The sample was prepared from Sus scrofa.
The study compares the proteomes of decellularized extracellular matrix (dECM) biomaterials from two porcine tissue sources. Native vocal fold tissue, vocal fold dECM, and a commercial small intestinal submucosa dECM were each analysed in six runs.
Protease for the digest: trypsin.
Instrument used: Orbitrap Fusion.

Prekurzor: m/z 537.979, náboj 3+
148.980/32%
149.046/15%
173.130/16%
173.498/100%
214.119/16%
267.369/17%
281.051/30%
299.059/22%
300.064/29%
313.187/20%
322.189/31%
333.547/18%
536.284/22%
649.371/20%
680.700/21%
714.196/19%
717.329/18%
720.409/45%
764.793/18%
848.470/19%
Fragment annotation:
y2	322.189
y4	536.284
y5	649.371
y6	720.409
y7	848.470
b2	214.119
b3	313.187
Peptide: VNVIPAVAQAIVDFR
Confidence in the match: 99%
Runners-up: none
Modifications: none
Formula: C74H122N20O20
Share of listed intensity explained: 33%
Backbone bonds with an ion: 7 of 14
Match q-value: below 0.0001